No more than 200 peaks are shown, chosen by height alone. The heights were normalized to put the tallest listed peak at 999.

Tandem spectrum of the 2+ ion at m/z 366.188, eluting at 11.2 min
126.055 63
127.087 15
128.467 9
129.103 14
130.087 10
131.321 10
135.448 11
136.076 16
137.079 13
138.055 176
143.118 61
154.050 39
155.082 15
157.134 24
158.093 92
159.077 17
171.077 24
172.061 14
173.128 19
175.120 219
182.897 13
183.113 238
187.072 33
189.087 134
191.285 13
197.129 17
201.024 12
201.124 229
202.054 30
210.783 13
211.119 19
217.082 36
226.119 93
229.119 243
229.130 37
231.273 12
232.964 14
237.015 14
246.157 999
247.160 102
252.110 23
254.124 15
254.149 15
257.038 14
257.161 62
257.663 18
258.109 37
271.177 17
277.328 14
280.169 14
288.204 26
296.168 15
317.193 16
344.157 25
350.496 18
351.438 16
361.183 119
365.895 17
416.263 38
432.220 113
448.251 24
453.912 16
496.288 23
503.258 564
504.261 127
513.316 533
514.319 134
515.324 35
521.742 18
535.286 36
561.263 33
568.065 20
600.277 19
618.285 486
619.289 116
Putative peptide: LDAADAR (prob. 0.99)
Modifications: none; Share of listed intensity explained: 60%; Backbone bonds with an ion: 6 of 6; Source protein: Efflux transporter periplasmic adaptor subunit (THSYN_18050, A0A2K8UAP2); Protein positions: 126-132; Species: Candidatus Thiodictyon; Measured neutral mass: 730.361 Da; Residues whose order the peaks leave open: none
Peak labels: 158.093 is y1-NH3; 159.077 is internal DA-CO; 175.120 is y1; 187.072 is internal DA; 201.124 is a2; 229.119 is b2; 229.130 is y2-NH3; 246.157 is y2; 247.160 is y2 iso1; 258.109 is internal DAA; 344.157 is y3-NH3; 361.183 is y3; 432.220 is y4; 503.258 is y5; 504.261 is y5 iso1; 600.277 is y6-H2O; 618.285 is y6; 619.289 is y6 iso1

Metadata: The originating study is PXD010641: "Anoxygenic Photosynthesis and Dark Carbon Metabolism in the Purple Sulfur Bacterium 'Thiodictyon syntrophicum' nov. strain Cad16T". Species: Candidatus Thiodictyon syntrophicum str. Cad16. The sample: strain: Cad16T; genome: GCA_002813775.1; material: cells from in situ dialysis bag culture; medium: autotrophic Pfennig's medium II; setting: Lake Cadagno chemocline, in situ. Digested with trypsin. Acquisition: HCD on Q Exactive.